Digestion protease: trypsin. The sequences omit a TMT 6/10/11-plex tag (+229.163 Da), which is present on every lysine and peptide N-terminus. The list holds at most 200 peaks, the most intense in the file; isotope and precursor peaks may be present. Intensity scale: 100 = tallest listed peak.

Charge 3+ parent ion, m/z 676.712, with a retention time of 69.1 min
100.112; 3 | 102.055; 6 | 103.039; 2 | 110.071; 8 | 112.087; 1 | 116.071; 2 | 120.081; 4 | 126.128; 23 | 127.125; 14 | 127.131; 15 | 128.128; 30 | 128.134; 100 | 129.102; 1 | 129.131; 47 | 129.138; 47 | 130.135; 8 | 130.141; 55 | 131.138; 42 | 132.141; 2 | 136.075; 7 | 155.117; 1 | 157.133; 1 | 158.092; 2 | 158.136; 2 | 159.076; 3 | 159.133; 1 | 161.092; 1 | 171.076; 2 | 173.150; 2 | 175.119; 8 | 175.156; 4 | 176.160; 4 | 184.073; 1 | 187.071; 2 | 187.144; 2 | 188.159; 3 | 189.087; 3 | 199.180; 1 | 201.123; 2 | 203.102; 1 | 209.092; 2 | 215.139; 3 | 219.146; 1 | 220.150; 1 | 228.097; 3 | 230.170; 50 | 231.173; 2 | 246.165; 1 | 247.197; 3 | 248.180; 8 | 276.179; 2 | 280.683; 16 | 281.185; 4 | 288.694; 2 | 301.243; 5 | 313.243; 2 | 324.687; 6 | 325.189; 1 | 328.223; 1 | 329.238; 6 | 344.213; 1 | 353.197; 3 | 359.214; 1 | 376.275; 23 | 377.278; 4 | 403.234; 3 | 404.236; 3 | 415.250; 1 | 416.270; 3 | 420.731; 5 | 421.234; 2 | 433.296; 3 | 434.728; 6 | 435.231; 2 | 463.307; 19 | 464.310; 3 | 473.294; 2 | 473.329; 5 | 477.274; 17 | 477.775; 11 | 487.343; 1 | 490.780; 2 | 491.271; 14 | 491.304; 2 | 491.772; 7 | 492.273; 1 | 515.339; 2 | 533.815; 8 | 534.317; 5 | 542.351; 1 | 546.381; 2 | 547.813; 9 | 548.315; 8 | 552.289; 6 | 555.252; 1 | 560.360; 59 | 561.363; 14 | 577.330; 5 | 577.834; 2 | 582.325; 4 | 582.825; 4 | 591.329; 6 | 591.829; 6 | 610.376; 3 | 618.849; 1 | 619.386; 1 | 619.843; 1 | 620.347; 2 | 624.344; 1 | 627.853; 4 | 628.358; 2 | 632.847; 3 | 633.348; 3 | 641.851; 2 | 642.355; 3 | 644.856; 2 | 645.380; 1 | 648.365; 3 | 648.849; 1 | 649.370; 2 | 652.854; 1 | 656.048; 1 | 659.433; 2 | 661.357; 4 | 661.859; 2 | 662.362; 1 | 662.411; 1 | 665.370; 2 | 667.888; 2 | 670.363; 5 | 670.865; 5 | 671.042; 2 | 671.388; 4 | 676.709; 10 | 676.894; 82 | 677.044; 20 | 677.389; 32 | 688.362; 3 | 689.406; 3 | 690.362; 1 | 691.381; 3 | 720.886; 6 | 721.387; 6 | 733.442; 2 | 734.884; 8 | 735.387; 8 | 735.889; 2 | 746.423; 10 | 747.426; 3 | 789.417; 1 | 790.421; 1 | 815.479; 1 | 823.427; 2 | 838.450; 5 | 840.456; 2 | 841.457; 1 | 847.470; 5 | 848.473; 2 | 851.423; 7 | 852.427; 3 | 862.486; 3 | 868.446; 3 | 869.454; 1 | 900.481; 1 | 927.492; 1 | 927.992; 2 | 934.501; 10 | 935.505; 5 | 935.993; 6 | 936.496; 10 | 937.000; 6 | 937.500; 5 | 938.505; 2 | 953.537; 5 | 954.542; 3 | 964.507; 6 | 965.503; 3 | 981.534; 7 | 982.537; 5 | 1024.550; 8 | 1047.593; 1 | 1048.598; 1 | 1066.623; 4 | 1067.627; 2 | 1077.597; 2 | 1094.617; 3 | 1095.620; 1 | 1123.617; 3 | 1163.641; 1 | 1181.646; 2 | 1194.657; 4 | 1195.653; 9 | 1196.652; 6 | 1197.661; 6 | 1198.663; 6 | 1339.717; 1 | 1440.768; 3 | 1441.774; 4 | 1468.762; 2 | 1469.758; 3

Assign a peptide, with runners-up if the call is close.
FRDGYLISTGEPSK
ID confidence: 99%

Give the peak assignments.
102.06 (imm. E) | 112.09 (imm. R-NH3) | 120.08 (imm. F) | 126.13 (tag reporter) | 127.13 (tag reporter) | 127.13 (tag reporter) | 128.13 (tag reporter) | 128.13 (tag reporter) | 129.13 (tag reporter) | 129.14 (tag reporter) | 130.14 (tag reporter) | 130.14 (tag reporter) | 131.14 (tag reporter) | 132.14 (tag reporter iso1) | 136.08 (imm. Y) | 159.08 (int TG) | 161.09 (int ST-CO) | 171.08 (int ST-H2O) | 187.07 (int GE) | 189.09 (int ST) | 201.12 (int IS) | 230.17 (cleaved tag) | 231.17 (cleaved tag iso1) | 280.68 (y3 2+) | 281.19 (y3 2+ iso1) | 324.69 (b3 2+) | 325.19 (b3 2+ iso1) | 353.20 (b4 2+) | 376.28 (y1) | 377.28 (y1 iso1) | 434.73 (b5 2+) | 435.23 (b5 2+ iso1) | 463.31 (y2) | 464.31 (y2 iso1) | 477.27 (int YLIS) | 491.27 (b6 2+) | 491.77 (b6 2+ iso1) | 492.27 (b6 2+ iso2) | 542.35 (y3-H2O) | 547.81 (b7 2+) | 548.32 (b7 2+ iso1) | 560.36 (y3) | 561.36 (y3 iso1) | 582.33 (b8-H2O 2+) | 582.83 (b8-H2O 2+ iso1) | 591.33 (b8 2+) | 591.83 (b8 2+ iso1) | 632.85 (b9-H2O 2+) | 633.35 (b9-H2O 2+ iso1) | 641.85 (b9 2+) | 648.37 (b3) | 649.37 (b3 iso1) | 661.36 (b10-H2O 2+) | 661.86 (b10-H2O 2+ iso1) | 662.36 (b10-H2O 2+ iso2) | 670.36 (b10 2+) | 670.87 (b10 2+ iso1) | 671.39 (y4-H2O) | 676.71 (p 3+) | 677.04 (p 3+ iso1) | 688.36 (b4-NH3) | 689.41 (y4) | 734.88 (b11 2+) | 735.39 (b11 2+ iso1) | 735.89 (b11 2+ iso2) | 746.42 (y5) | 747.43 (y5 iso1) | 840.46 (a5) | 841.46 (a5 iso1) | 847.47 (y6) | 848.47 (y6 iso1) | 851.42 (b5-NH3) | 852.43 (b5-NH3 iso1) | 868.45 (b5) | 869.45 (b5 iso1) | 934.50 (y7) | 935.51 (y7 iso1) | 953.54 (a6) | 954.54 (a6 iso1) | 964.51 (b6-NH3) | 965.50 (b6-NH3 iso1) | 981.53 (b6) | 982.54 (b6 iso1) | 1047.59 (y8) | 1048.60 (y8 iso1) | 1066.62 (a7) | 1067.63 (a7 iso1) | 1077.60 (b7-NH3) | 1094.62 (b7) | 1095.62 (b7 iso1) | 1163.64 (b8-H2O) | 1181.65 (b8) | 1339.72 (b10) | 1440.77 (a11) | 1441.77 (a11 iso1) | 1468.76 (b11) | 1469.76 (b11 iso1)